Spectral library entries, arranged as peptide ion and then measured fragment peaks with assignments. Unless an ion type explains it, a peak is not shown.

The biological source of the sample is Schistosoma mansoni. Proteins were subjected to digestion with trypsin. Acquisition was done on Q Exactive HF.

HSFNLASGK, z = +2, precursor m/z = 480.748
m/z = 110.071 h = 100 ion = H immonium; m/z = 129.102 h = 61 ion = y1-H2O; m/z = 130.086 h = 16 ion = y1-NH3; m/z = 147.112 h = 24 ion = y1; m/z = 186.123 h = 4 ion = y2-H2O; m/z = 204.134 h = 17 ion = y2; m/z = 225.097 h = 19 ion = b2; m/z = 291.166 h = 25 ion = y3; m/z = 345.176 h = 10 ion = y4-NH3; m/z = 362.202 h = 14 ion = y4
m/z = 486.209 h = 11 ion = b4; m/z = 599.293 h = 19 ion = b5; m/z = 670.333 h = 5 ion = b6; m/z = 736.398 h = 31 ion = y7; m/z = 823.424 h = 46 ion = y8
Confidence: 99%